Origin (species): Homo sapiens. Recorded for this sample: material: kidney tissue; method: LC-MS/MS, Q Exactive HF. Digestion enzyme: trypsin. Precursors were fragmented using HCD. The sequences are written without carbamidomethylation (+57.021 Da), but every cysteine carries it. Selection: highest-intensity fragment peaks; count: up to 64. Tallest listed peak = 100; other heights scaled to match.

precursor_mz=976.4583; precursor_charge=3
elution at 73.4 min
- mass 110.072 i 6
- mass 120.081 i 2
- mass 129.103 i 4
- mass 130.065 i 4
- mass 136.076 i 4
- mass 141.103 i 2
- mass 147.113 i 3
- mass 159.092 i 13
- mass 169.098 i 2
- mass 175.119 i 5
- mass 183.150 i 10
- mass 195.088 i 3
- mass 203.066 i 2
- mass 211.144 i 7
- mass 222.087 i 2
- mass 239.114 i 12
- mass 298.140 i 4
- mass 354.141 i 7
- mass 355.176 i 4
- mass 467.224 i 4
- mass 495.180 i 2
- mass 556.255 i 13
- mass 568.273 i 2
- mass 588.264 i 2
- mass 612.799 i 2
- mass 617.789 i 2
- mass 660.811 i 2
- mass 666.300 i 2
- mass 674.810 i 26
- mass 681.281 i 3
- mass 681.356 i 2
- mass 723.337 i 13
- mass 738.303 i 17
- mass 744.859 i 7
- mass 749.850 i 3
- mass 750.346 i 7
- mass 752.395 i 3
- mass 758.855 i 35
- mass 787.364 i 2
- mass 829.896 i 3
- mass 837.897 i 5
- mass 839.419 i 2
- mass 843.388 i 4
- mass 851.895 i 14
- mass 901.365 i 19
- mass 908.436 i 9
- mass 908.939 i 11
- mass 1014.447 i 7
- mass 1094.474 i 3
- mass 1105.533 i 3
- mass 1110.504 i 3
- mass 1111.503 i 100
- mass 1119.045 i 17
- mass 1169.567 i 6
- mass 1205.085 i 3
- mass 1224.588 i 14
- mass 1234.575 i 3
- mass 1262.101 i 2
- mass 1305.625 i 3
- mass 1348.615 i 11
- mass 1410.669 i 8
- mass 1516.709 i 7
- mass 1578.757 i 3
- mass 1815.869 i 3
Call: THDLTLASHEENPAWLPLYGSVCCR isolated at M+1
How sure: very likely
Modified residues: only the fixed ones
Chemical formula: C127H192N36O40S2
Theoretical neutral mass: 2925.3538 Da
Share of listed intensity explained: 85%
Cleavages seen: 20 of 24
Protein match: Rhotekin (RTKN, Q9BST9)
Position in protein: 275-299
Neutral mass: 2926.353 Da (M+1 peak)
Residues the ladder does not order: T1-H2, H9-E10, S21-V22
Annotation: 175.119 [y1] | 495.180 [y3] | 681.281 [y5] | 738.303 [y6] | 901.365 [y7] | 1014.447 [y8] | 1111.503 [y9] | 556.255 [y9^2] | 1224.588 [y10] | 612.799 [y10^2] | 1410.669 [y11] | 1578.757 [y13] | 239.114 [b2] | 354.141 [b3] | 467.224 [b4] | 568.273 [b5] | 681.356 [b6] | 752.395 [b7] | 839.419 [b8] | 1105.533 [b10] | 1234.575 [b11] | 617.789 [b11^2] | 1348.615 [b12] | 674.810 [b12^2] | 723.337 [b13^2] | 1516.709 [b14] | 758.855 [b14^2] | 851.895 [b15^2] | 1815.869 [b16] | 908.436 [b16^2] | 1094.474 [y9-NH3] | 837.897 [y14-H2O^2] | 666.300 [b12-NH3^2] | 749.850 [b14-H2O^2] | 750.346 [b14-NH3^2] | 843.388 [b15-NH3^2] | 141.103 [internal-PA-CO] | 169.098 [internal-PA] | 183.150 [internal-LP-CO] | 211.144 [internal-LP] | 355.176 [internal-PAW] | 110.072 [H immonium] | 136.076 [Y immonium] | 159.092 [W immonium] | 908.939 [b16^2 M+1]